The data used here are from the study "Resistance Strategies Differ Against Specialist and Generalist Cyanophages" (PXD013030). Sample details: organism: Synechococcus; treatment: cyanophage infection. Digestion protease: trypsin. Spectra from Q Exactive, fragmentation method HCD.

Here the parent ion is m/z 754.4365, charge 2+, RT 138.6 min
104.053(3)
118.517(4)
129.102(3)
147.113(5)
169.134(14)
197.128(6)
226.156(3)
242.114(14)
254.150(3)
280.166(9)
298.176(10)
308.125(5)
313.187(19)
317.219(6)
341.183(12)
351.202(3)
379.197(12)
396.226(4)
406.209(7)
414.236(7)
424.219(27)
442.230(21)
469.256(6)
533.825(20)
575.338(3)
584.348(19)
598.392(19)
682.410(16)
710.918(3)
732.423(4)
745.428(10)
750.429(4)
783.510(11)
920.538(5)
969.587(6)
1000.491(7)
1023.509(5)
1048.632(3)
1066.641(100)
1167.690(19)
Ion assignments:
y10	1066.641
b5-H2O	424.219
b5	442.230
y10++	533.825
y11	1167.690
y11++	584.348
a4	313.187
y6	598.392
y13++	682.410
internal-PV-CO	169.134
b3	242.114
b4	341.183
y8	783.510
prec-H2O++	745.428
internal-PVT	298.176
internal-PVT-H2O	280.166
a5	414.236
internal-PWGK	469.256
y3	317.219
y9	969.587
internal-PV	197.128
y1	147.113
y14++	710.918
internal-KP	226.156
y1-H2O	129.102
y11-H2O++	575.338
internal-GPV	254.150
Potential peptides: {"SGPVTPWGKPALGLK": "99%"}
PTMs: none
Elemental formula: C71H114N18O18
Calculated mass: 1506.8558 Da
Error: +1.7 ppm
Bond coverage: 10 of 14
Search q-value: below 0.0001
Measured neutral mass: 1506.858 Da